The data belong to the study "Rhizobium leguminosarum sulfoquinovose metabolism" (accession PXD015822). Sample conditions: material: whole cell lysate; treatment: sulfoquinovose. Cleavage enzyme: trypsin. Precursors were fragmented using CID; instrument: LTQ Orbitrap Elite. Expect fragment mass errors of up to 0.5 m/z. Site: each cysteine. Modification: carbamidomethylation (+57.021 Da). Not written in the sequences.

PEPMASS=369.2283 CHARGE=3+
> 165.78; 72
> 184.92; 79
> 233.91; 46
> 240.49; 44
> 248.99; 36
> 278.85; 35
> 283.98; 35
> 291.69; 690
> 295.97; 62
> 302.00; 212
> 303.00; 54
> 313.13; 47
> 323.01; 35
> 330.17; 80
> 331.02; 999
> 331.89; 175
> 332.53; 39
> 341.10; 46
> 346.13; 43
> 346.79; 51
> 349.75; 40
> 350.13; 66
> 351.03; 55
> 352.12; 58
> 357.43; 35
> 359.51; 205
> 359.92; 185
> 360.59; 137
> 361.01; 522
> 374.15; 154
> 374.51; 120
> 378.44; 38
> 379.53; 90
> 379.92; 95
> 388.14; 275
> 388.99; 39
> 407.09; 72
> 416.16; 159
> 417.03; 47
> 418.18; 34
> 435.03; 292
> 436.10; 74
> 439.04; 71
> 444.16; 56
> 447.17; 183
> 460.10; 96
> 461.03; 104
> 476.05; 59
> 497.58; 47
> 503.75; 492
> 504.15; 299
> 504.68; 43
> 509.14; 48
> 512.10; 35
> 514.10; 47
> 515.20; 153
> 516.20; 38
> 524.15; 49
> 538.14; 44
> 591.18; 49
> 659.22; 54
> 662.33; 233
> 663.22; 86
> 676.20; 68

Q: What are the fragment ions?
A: 331.02 (y3 +PSK), 444.16 (y4 +L), 515.20 (y5 +A), 447.17 (y8^2+ +HLQ), 503.75 (y9^2+ +L), 350.13 (b3 +VLH), 591.18 (b5 +LQ), 662.33 (b6 +A), 388.14 (b7^2+ +L), 516.20 (y5 M+1), 663.22 (b6 M+1)

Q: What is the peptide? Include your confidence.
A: VLHLQALPSK
Conf.: almost certain

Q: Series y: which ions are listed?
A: y3, y4, y5, y8 and y9.

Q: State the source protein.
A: Glycosyl transferase family 1 (BA011_19050, A0A1B1CCX7, Rhizobium leguminosarum), residues 582 to 591; it is shared, with other genes numbering 7.

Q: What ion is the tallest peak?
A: The peak at m/z 331.02 is the ion y3, which here means the last 3 residues (PSK), charge 1+.